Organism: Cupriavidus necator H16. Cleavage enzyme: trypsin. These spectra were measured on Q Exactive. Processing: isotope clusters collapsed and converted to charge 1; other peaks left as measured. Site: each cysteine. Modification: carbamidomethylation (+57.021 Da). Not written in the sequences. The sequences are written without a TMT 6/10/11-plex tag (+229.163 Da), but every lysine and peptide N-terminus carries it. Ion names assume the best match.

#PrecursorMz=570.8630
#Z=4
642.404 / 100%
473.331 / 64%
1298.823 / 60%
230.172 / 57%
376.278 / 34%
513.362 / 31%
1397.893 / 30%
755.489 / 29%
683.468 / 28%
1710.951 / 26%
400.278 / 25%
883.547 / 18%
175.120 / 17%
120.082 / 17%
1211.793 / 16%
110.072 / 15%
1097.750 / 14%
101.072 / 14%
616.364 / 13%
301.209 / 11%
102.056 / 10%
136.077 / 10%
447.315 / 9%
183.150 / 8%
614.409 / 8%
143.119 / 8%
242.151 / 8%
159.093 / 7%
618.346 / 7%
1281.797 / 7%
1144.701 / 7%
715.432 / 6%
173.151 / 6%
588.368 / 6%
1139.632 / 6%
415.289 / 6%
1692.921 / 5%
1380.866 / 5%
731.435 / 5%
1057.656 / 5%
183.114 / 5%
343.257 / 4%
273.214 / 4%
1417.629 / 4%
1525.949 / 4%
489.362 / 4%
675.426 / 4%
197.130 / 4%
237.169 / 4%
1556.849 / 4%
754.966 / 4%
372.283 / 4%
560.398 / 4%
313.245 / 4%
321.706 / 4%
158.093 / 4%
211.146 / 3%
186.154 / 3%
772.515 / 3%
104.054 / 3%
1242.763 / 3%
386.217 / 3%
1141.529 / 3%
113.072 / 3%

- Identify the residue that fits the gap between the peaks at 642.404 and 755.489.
  Delta = 113.085; match: leucine or isoleucine (L/I) (residue mass 113.084).

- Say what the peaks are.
  * 376.28 = y1
* 473.33 = y2
* 237.17 = y2²⁺
* 683.47 = y4
* 1097.75 = y6
* 1211.79 = y7
* 1298.82 = y8
* 1397.89 = y9
* 1525.95 = y10
* 301.21 = b1
* 400.28 = b2
* 513.36 = b3
* 642.40 = b4
* 755.49 = b5
* 883.55 = b6
* 1281.80 = y8-NH3
* 1380.87 = y9-NH3
* 754.97 = y10-NH3²⁺
* 273.21 = a1
* 372.28 = a2
* 614.41 = a4
* 183.15 = internal PL-CO
* 211.15 = internal PL
* 242.15 = internal LQ
* 415.29 = internal GK
* 616.36 = internal SNGK
* 101.07 = Imm-Q
* 102.06 = Imm-E
* 230.17 = tag ion

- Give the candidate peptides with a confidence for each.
  AVLELQVSNGKPLPK
Match confidence: 99%
Lower-ranked matches: none

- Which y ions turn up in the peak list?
  y1, y2, y4, y6, y7, y8, y9 and y10.

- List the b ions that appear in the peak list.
  b1, b2, b3, b4, b5 and b6.

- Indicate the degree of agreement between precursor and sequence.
  The calculated m/z equals 570.8619; accordingly, the error equals +1.9 ppm.